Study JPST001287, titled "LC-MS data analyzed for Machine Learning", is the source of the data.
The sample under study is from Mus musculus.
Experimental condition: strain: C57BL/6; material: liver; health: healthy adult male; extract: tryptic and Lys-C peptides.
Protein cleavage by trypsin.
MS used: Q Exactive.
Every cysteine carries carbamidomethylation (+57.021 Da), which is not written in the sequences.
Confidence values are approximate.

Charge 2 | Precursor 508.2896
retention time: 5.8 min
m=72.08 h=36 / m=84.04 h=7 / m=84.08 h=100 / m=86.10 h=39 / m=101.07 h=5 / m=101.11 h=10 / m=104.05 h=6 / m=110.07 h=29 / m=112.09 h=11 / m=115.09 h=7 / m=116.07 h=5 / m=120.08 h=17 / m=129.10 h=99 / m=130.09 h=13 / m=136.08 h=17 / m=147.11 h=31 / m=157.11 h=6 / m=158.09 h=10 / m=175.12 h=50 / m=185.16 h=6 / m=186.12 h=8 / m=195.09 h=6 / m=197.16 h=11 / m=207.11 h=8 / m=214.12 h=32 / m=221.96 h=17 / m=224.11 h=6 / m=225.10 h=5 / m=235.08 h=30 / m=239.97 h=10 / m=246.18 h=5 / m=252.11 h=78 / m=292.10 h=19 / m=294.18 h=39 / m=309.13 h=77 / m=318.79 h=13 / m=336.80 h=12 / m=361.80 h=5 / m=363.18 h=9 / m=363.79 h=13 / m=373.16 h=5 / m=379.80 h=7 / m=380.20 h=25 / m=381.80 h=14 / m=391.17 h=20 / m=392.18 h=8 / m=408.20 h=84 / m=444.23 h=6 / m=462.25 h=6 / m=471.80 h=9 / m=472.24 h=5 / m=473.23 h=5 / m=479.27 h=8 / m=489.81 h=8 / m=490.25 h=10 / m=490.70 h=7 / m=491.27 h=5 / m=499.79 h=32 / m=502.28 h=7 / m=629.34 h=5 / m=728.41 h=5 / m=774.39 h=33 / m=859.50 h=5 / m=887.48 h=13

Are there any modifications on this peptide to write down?
No.

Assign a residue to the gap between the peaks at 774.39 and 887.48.
The separation is 113.09, consistent with leucine or isoleucine (L/I) at residue mass 113.08.

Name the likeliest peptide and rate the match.
KIGNTPMVR (prob. 95%)

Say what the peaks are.
175.12 -> y1 | 502.28 -> y4 | 774.39 -> y7 | 887.48 -> y8 | 444.23 -> y8^2 | 157.11 -> y1-18 | 158.09 -> y1-17 | 101.11 -> a1 | 72.08 -> imm. V | 84.08 -> imm. K-17 | 86.10 -> imm. L/I | 104.05 -> imm. M | 112.09 -> imm. R-17

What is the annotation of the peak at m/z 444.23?
The signal at m/z 444.23 is annotated y8^2: the last 8 residues (IGNTPMVR), charge 2+.

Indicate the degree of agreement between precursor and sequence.
The computed m/z is 508.2895; the error is therefore +0.2 ppm.

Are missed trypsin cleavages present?
The number of missed sites is 1: after K1.